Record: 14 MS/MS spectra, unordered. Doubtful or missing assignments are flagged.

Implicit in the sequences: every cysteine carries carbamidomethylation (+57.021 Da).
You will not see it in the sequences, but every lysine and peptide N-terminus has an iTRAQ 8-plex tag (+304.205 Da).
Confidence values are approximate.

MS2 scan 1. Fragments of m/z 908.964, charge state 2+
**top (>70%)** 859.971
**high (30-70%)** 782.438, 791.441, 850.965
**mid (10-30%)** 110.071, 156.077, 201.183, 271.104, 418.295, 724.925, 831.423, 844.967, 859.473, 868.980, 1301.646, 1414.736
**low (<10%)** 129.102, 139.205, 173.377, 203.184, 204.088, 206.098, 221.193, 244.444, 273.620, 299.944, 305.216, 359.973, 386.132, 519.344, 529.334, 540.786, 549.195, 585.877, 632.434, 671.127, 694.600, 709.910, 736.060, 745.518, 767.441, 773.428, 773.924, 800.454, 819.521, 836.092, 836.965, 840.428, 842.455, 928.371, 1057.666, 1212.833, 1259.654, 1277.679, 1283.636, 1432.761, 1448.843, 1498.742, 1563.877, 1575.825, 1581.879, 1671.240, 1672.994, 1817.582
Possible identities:
* LTIIRSS[Phospho]LYDDH [low]
* LTIIRS[Phospho]SLYDDH [low]
Assigned peaks, taking the likeliest candidate: Imm-H = 110.071 | y1 = 156.077 | y2 = 271.104 | tag ion = 305.216 | y3 = 386.132 | b1 = 418.295 | b2 = 519.344 | b7-98^2+ = 529.334 | y4 = 549.195 | b8-98^2+ = 585.877 | b3 = 632.434 | b10-98^2+ = 724.925 | b4 = 745.518 | b10^2+ = 773.924 | b11-98^2+ = 782.438 | b11^2+ = 831.423 | precursor-98^2+ = 859.971 | b7-98 = 1057.666 | y11-98 = 1301.646 | b9-17 = 1414.736 | b10-98 = 1448.843 | b11-98 = 1563.877

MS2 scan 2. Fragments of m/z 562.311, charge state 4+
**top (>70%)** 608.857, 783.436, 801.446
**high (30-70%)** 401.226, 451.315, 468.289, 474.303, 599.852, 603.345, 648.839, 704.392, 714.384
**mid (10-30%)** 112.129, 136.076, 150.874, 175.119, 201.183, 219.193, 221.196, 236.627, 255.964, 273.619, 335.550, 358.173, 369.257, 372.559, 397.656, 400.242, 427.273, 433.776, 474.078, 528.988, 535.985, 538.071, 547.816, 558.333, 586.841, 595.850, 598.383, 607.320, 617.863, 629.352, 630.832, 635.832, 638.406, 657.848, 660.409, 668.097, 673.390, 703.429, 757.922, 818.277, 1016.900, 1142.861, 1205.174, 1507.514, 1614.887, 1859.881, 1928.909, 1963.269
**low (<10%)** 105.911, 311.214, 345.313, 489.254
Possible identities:
* KES[Phospho]PTTLPTESVLR [very high]
Molecular formula: C81[13C]14H165N24[15N]2O33P | Order not fixed by the main ion series: S3-L7, S11-L13
Assigned peaks: y1 = 175.119 | b1^2+ = 369.257 | y7^2+ = 401.226 | b2^2+ = 433.776 | b3-98^2+ = 468.289 | y4 = 474.303 | y5 = 603.345 | b6-98^2+ = 617.863 | b6-18^2+ = 657.848 | y6 = 704.392 | b7-18^2+ = 714.384 | y7-18 = 783.436 | y7 = 801.446

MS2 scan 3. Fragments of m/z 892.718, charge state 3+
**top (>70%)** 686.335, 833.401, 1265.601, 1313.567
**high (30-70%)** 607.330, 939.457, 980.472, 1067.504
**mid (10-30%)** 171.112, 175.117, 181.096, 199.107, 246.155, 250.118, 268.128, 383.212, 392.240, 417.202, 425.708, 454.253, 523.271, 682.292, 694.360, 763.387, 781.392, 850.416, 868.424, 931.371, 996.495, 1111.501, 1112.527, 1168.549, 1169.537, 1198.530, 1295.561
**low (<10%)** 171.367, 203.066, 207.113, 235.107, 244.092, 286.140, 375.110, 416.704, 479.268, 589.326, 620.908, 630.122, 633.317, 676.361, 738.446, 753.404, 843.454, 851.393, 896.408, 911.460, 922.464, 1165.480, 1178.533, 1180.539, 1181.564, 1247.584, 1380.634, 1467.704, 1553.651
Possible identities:
* SSQSSSAGDSDPTSFFYS[Phospho]AHAR [very high]
Molecular formula: C103[13C]7H163N31[15N]O44P | Order not fixed by the main ion series: P12-T13, S14-F15, F16-S18
Assigned peaks: internal PT-28 = 171.112 | y1 = 175.117 | internal PT-18 = 181.096 | internal PT = 199.107 | internal DS = 203.066 | internal SF-28 = 207.113 | internal SF = 235.107 | internal AGD = 244.092 | y2 = 246.155 | internal PTS-18 = 268.128 | internal PTS = 286.140 | internal GDSD = 375.110 | y3 = 383.212 | b1 = 392.240 | y7-98^2+ = 417.202 | y4 = 454.253 | b2 = 479.268 | y5-98 = 523.271 | b3-18 = 589.326 | b3 = 607.330 | b4-18 = 676.361 | y11^2+ = 682.292 | y6-98 = 686.335 | b4 = 694.360 | a5 = 753.404 | b5-18 = 763.387 | b5 = 781.392 | y7-98 = 833.401 | b6-18 = 850.416 | b6-17 = 851.393 | b6 = 868.424 | a7 = 911.460 | y7 = 931.371 | b7 = 939.457 | y8-98 = 980.472 | b8 = 996.495 | y9-98 = 1067.504 | b9 = 1111.501 | y9 = 1165.480 | y10-98 = 1168.549 | y10-98 iso1 = 1169.537 | b10-18 = 1180.539 | b10 = 1198.530 | y11-98 = 1265.601 | b11-18 = 1295.561 | b11 = 1313.567 | y12-98 = 1380.634

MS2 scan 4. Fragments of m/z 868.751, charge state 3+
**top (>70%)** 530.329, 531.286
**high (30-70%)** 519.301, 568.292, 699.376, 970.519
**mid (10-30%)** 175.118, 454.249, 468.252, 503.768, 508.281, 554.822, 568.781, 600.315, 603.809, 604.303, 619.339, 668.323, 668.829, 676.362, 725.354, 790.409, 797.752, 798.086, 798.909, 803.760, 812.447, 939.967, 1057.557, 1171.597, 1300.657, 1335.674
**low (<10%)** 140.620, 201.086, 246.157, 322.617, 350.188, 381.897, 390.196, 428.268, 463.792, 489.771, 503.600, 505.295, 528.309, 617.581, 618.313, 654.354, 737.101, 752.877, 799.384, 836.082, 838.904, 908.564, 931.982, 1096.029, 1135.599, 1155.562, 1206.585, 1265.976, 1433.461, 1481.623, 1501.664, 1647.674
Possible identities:
* RS[Phospho]PPLAEAENSTGIVS[Phospho]PSTAR [very high]
Molecular formula: C96[13C]7H176N31[15N]O42P2 | Order not fixed by the main ion series: R1-P3, P4-L5, S11-S16, P17-T19
Assigned peaks: y1 = 175.118 | internal AE = 201.086 | y2 = 246.157 | y7-98^2+ = 350.188 | b5^2+ = 468.252 | b6^2+ = 503.768 | internal PPLAE = 508.281 | b7-98^2+ = 519.301 | b2-98 = 530.329 | y5 = 531.286 | b8-98^2+ = 554.822 | b7^2+ = 568.292 | a2 = 600.315 | b8^2+ = 603.809 | b8^2+ iso1 = 604.303 | b9-98^2+ = 619.339 | b9^2+ = 668.323 | b9^2+ iso1 = 668.829 | b10-98^2+ = 676.362 | y7-98 = 699.376 | b3 = 725.354 | b13-98^2+ = 798.909 | y8-98 = 812.447 | precursor-98^3+ = 836.082 | b13-18^2+ = 838.904 | b6-98 = 908.564 | y19-98^2+ = 939.967 | y10-98 = 970.519 | y11-98 = 1057.557 | b7 = 1135.599 | y11 = 1155.562 | y12-98 = 1171.597 | b8 = 1206.585 | y13-98 = 1300.657 | b9 = 1335.674

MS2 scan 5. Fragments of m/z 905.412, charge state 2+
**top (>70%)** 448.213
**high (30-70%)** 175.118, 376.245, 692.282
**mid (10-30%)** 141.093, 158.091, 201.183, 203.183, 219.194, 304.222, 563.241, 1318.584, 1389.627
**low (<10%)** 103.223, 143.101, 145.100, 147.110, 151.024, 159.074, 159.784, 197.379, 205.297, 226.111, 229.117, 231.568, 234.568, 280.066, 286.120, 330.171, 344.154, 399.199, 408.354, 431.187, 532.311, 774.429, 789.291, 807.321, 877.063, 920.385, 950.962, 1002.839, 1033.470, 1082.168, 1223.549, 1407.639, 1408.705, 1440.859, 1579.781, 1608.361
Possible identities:
* ASS[Phospho]FLLDEDSGER [moderate]
* AS[Phospho]SFLLDEDSGER [very low]
Assigned peaks, taking the likeliest candidate: y1-17 = 158.091 | y1 = 175.118 | internal LD = 229.117 | y3-17 = 344.154 | b1 = 376.245 | y4-17 = 431.187 | y4 = 448.213 | b3-98 = 532.311 | y5 = 563.241 | y6 = 692.282 | y7-18 = 789.291 | y7 = 807.321 | y8 = 920.385 | y9 = 1033.470 | b11-98 = 1408.705

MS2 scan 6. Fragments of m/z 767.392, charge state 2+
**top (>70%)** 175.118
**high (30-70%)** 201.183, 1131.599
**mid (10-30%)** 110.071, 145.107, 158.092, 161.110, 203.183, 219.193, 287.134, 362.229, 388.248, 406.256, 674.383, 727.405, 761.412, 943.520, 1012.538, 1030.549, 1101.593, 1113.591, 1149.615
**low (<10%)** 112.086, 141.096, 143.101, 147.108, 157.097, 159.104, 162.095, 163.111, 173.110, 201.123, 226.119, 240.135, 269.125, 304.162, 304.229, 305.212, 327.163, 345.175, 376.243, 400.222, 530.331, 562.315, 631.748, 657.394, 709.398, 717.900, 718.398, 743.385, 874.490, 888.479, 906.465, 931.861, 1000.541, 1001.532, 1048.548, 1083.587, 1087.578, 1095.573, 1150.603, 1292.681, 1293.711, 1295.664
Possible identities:
* TSS[Phospho]LSGSLLER [high]
Molecular formula: C54[13C]7H109N17[15N]O25P | Order not fixed by the main ion series: S2-S3, G6-S7
Assigned peaks: Imm-R-17 = 112.086 | y1-17 = 158.092 | y1 = 175.118 | y2-17 = 287.134 | y2 = 304.162 | tag ion = 305.212 | internal LSGS = 345.175 | y3-17 = 400.222 | b1 = 406.256 | y4 = 530.331 | b3-98 = 562.315 | y6 = 674.383 | precursor-98^2+ = 718.398 | y7 = 761.412 | y8 = 874.490 | b7-98 = 906.465 | y9-98 = 943.520 | y10-98 = 1030.549

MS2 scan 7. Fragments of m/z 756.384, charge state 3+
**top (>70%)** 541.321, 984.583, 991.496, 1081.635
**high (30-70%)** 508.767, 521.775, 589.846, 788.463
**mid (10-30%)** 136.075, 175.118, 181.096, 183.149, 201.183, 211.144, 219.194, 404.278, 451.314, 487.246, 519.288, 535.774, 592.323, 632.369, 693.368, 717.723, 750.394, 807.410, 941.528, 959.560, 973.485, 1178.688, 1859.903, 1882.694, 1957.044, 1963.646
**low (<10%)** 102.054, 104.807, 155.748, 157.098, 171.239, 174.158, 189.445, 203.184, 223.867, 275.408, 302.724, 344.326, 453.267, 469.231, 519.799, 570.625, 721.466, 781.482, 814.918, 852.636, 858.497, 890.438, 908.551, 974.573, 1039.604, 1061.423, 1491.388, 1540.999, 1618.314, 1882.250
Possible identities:
* SEATGGT[Phospho]TPPPVGVLSSAVR [low]
* SEATGGTT[Phospho]PPPVGVLSSAVR [low]
Assigned peaks, taking the likeliest candidate: Imm-E = 102.054 | internal VG = 157.098 | y1 = 175.118 | y5 = 519.288 | y11^2+ = 541.321 | y12^2+ = 589.846 | b3 = 592.323 | y6 = 632.369 | b4 = 693.368 | b5 = 750.394 | y8 = 788.463 | b6 = 807.410 | y10 = 984.583 | b8-98 = 991.496 | y11 = 1081.635 | y12 = 1178.688

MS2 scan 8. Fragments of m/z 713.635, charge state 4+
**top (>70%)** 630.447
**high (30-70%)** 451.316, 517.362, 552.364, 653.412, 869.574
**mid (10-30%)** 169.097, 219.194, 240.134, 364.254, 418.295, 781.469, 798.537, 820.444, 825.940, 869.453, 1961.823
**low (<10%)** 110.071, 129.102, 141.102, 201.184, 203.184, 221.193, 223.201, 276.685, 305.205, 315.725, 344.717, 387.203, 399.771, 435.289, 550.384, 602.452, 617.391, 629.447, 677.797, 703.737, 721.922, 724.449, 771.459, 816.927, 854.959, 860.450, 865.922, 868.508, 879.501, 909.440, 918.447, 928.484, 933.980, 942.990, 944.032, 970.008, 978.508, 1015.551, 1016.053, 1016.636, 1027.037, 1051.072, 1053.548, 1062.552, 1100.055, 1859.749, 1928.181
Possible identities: unknown

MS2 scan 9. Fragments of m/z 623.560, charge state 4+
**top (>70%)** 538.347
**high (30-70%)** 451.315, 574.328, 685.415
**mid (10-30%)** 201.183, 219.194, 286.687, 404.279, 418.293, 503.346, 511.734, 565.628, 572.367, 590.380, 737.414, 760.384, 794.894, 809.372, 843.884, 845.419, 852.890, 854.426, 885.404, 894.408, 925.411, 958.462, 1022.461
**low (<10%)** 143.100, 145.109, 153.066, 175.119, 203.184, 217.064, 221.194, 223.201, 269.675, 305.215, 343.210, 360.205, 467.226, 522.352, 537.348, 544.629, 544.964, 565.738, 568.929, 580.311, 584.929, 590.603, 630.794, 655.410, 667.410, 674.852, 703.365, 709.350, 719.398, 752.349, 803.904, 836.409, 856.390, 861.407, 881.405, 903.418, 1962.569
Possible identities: unknown

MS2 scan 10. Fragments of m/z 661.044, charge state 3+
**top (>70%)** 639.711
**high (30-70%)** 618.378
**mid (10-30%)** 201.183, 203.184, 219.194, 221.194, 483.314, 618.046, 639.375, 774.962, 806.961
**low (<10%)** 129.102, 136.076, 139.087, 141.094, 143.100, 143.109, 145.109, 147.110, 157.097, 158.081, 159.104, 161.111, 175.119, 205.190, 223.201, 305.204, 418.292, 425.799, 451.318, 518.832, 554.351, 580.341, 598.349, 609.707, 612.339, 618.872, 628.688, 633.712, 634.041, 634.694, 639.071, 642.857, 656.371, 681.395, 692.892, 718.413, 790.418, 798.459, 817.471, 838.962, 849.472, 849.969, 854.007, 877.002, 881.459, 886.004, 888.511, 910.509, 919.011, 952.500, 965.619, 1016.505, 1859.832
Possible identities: unassigned

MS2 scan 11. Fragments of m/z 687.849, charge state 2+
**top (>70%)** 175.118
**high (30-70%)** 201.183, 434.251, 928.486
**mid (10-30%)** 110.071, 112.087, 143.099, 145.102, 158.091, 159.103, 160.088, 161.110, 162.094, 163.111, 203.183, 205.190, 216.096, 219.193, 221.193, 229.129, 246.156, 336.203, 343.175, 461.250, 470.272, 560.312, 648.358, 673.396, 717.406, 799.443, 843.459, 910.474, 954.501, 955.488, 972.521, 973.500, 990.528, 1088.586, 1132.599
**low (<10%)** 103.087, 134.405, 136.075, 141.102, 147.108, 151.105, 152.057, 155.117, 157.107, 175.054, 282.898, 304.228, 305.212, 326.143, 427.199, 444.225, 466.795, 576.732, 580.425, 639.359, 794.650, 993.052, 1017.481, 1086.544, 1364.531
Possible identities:
* ETS[Phospho]LVTNAR [moderate]
* ET[Phospho]SLVTNAR [very low]
Assigned peaks, taking the likeliest candidate: Imm-R-17 = 112.087 | y1-18 = 157.107 | y1-17 = 158.091 | y1 = 175.118 | y2-17 = 229.129 | y2 = 246.156 | tag ion = 305.212 | y3-17 = 343.175 | b1 = 434.251 | y4-17 = 444.225 | y4 = 461.250 | y5 = 560.312 | y6 = 673.396 | b4-98 = 717.406 | y8-98 = 843.459

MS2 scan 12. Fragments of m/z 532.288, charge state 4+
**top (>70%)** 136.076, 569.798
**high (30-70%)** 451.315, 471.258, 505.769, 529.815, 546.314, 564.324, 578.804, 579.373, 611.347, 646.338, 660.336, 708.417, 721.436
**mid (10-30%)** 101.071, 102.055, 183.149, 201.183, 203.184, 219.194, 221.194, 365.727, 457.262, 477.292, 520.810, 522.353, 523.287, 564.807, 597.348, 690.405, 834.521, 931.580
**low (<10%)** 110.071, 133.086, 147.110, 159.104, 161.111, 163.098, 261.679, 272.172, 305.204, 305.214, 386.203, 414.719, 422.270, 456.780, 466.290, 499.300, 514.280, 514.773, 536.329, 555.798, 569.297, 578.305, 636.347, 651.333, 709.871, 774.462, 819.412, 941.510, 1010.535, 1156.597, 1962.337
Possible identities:
* RSS[Phospho]LLSQYVEGAK [moderate]
* RS[Phospho]SLLSQYVEGAK [very low]
Assigned peaks, taking the likeliest candidate: Imm-Q = 101.071 | Imm-E = 102.055 | Imm-Y = 136.076 | y2^2+ = 261.679 | tag ion = 305.214 | b4-98^2+ = 365.727 | b4^2+ = 414.719 | b5-98^2+ = 422.270 | y1 = 451.315 | b5^2+ = 471.258 | b6-18^2+ = 505.769 | b6^2+ = 514.773 | y2 = 522.353 | b7-98^2+ = 529.815 | b7-18^2+ = 569.798 | b7^2+ = 578.804 | y3 = 579.373 | b8-98^2+ = 611.347 | b8-18^2+ = 651.333 | b8^2+ = 660.336 | y4-18 = 690.405 | y4 = 708.417 | b9^2+ = 709.871 | b5 = 941.510 | b6-18 = 1010.535 | b7 = 1156.597

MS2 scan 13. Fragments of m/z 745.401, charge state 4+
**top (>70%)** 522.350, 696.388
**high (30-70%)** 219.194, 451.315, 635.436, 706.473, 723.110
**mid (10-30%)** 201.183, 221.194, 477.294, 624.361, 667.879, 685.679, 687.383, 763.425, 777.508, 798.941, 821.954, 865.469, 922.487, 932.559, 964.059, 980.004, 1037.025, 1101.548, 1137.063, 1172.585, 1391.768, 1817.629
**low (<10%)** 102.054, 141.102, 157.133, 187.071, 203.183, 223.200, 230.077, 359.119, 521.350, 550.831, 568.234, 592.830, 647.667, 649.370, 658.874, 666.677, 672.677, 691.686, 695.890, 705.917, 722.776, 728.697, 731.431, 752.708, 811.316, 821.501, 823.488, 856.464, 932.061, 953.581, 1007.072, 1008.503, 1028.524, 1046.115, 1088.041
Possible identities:
* KTDFFSGPPGSNDGGEAAIAK [very high]
Molecular formula: C111[13C]21H208N33[15N]3O41 | Order not fixed by the main ion series: K1-D3, P8-G10
Assigned peaks: Imm-E = 102.054 | internal GE = 187.071 | internal ND = 230.077 | internal DGGE = 359.119 | y1 = 451.315 | b3^2+ = 477.294 | y2 = 522.350 | b4^2+ = 550.831 | internal PPGSND = 568.234 | b5^2+ = 624.361 | y3 = 635.436 | b6-18^2+ = 658.874 | b6^2+ = 667.879 | b7-18^2+ = 687.383 | b7^2+ = 696.388 | y4 = 706.473 | y5 = 777.508 | b10^2+ = 821.954 | b11-18^2+ = 856.464 | b11^2+ = 865.469 | b12^2+ = 922.487 | b3 = 953.581 | b13^2+ = 980.004 | b14^2+ = 1008.503 | b15^2+ = 1037.025 | b16^2+ = 1101.548 | b17^2+ = 1137.063 | b18^2+ = 1172.585 | b7 = 1391.768

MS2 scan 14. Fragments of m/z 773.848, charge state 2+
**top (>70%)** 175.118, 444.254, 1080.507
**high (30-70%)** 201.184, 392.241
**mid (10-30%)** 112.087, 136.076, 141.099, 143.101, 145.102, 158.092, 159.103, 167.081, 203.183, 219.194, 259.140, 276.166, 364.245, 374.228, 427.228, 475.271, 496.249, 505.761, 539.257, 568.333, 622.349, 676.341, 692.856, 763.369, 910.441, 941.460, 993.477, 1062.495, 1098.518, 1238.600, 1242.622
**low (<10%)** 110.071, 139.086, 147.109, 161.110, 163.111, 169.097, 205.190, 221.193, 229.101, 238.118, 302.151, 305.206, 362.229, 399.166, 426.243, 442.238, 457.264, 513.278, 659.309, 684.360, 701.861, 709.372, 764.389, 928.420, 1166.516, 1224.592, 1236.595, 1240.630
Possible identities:
* SM[Oxidation]FSYS[Phospho]PATR [very high]
Molecular formula: C57[13C]7H100N16[15N]O23PS | Order not fixed by the main ion series: M2-S6, P7-A8
Assigned peaks: Imm-R-17 = 112.087 | Imm-Y = 136.076 | y1-17 = 158.092 | y1 = 175.118 | y2-17 = 259.140 | y2 = 276.166 | a1 = 364.245 | b1 = 392.241 | y4-18 = 426.243 | y4-17 = 427.228 | y4 = 444.254 | y5-98 = 513.278 | b3-64 = 622.349 | y6-98 = 676.341 | b4-64 = 709.372 | y7-98 = 763.369 | y8-98 = 910.441

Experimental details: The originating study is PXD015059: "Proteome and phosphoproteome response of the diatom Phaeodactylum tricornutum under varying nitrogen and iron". Organism of origin: Phaeodactylum tricornutum. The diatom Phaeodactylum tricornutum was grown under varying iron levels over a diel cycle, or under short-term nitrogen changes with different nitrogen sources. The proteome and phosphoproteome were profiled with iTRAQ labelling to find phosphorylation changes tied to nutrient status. Trypsin digestion, iTRAQ 8-plex labelling, fractionation, IMAC phosphopeptide enrichment for phospho runs, LC-MS/MS on LTQ Orbitrap Velos or Velos Pro. Tandem mass spectra were obtained on LTQ Orbitrap Velos.